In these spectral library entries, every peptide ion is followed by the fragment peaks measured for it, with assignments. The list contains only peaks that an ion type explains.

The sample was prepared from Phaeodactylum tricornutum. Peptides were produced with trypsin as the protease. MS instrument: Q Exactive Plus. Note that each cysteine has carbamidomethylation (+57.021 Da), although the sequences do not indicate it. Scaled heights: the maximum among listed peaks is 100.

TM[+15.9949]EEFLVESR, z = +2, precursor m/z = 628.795
158.091 19 y1-NH3
175.118 72 y1
185.091 32 b2-CH4SO
249.089 40 b2
262.150 42 y2
391.192 24 y3
490.260 30 y4
603.344 29 y5
750.414 51 y6
879.455 43 y7
990.482 13 y8-H2O
1008.498 100 y8
Estimated probability: 99%

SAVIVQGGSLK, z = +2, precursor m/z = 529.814
84.045 6 immonium Q-NH3
84.081 13 immonium K-NH3
86.097 100 immonium L/I
101.071 7 immonium Q
129.102 22 y1-H2O
130.086 6 y1-NH3
131.081 42 a2
143.117 12 int. AV-CO
147.112 14 y1
159.076 68 b2
171.112 5 int. AV
173.127 3 int. SL-CO
185.164 71 int. VI-CO
186.086 5 int. QG
201.123 4 int. SL
213.158 33 int. VI
228.133 9 int. VQ
240.133 4 b3-H2O
258.144 72 b3
260.195 6 y2
285.154 5 int. VQG
315.165 3 int. GGSL
330.138 3 int. QGGS
341.217 5 int. IVQ
343.233 5 a4
347.227 8 y3
353.216 3 b4-H2O
371.227 11 b4
404.249 7 y4
461.270 34 y5
571.317 9 y6-H2O
572.302 22 y6-NH3
589.327 28 y6
670.384 3 y7-H2O
688.395 74 y7
801.478 46 y8
900.546 11 y9
Estimated probability: 99%

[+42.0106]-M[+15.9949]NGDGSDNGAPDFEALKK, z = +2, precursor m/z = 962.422
147.112 19 y1
162.058 8 a1
172.071 23 int. NG
190.052 78 b1
213.087 7 int. PD
240.097 11 b2-CH4SO
242.184 12 int. LK
275.206 27 y2
287.097 27 int. NGD
304.095 9 b2
348.156 8 int. FEA
360.156 8 int. PDF
361.116 15 b3
388.291 23 y3
412.144 7 b4-CH4SO
459.327 23 y4
476.144 10 b4
489.197 13 int. PDFE
560.232 26 int. PDFEA
588.367 12 y5
673.319 20 int. PDFEAL
735.439 30 y6
889.266 8 b9-NH3
906.280 12 b9
929.507 7 y8-H2O
947.517 100 y8
1018.555 11 y9
1075.578 25 y10
1189.624 22 y11
1287.627 7 y12-NH3
1304.646 16 y12
1391.685 10 y13
1448.696 16 y14
Estimated probability: 99%

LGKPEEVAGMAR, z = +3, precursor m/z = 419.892
101.071 8 int. AG-CO
102.055 18 immonium E
104.053 14 immonium M
112.087 5 immonium R-NH3
129.066 8 int. AG
141.102 4 b3-H2O^2+
143.118 11 a2
158.092 13 y1-NH3
161.074 6 int. GM-CO
171.112 7 b2
175.118 45 y1
186.123 20 int. GK
189.069 6 int. GM
199.107 14 int. PE-CO
227.102 25 int. PE
229.130 19 y2-NH3
246.155 18 y2
260.106 9 int. AGM
299.207 5 b3
327.676 4 b6^2+
356.144 45 int. PEE
360.168 4 y3-NH3
377.195 17 y3
417.190 6 y4-NH3
434.217 95 y4
455.212 11 int. PEEV
471.229 8 y9-H2O^2+
480.234 12 y9^2+
484.239 5 int. KPEE
505.254 100 y5
604.321 17 y6
636.335 4 b6-H2O
654.344 37 b6
715.350 4 y7-H2O
733.364 12 y7
753.409 8 b7
862.407 7 y8
959.458 16 y9
Estimated probability: 99%

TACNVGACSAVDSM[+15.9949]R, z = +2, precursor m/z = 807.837
133.042 50 immonium C(cam)
145.096 8 a2
173.092 18 b2
175.118 14 y1
333.121 6 b3
345.187 18 y3-CH4SO
374.148 7 int. CNV
409.184 19 y3
430.142 5 b4-NH3
447.161 6 b4
524.211 6 y4
529.208 5 b5-NH3
546.234 18 b5
694.309 7 y6
717.351 9 y7-CH4SO
781.346 6 y7
877.380 21 y8-CH4SO
941.375 15 y8
948.421 15 y9-CH4SO
1005.440 100 y10-CH4SO
1012.422 9 y9
1069.441 51 y10
1104.511 7 y11-CH4SO
1282.547 6 y12
Estimated probability: 99%

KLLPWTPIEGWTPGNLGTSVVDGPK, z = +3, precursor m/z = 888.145
183.148 16 int. LP-CO
211.143 11 int. LP
269.124 45 int. PGN
284.139 16 int. PW
301.187 47 y3
337.258 11 b3-H2O
355.269 26 b3
382.207 14 int. PGNL
385.185 22 int. PWT
416.211 12 y4
515.285 11 y5
611.826 10 y13-H2O^2+
612.317 20 y13-NH3^2+
620.829 38 y13^2+
684.333 9 int. PIEGWT
701.384 15 y7
724.364 9 int. PWTPIE
739.451 29 b6
802.433 17 y8
841.442 12 y9-H2O
859.450 88 y9
1135.649 21 b10
1143.595 20 y12
1223.627 15 y13-NH3
1240.652 100 y13
1321.727 12 b11
1405.752 10 b12-NH3
1422.765 23 b12
1423.766 23 b12 13C
Estimated probability: 99%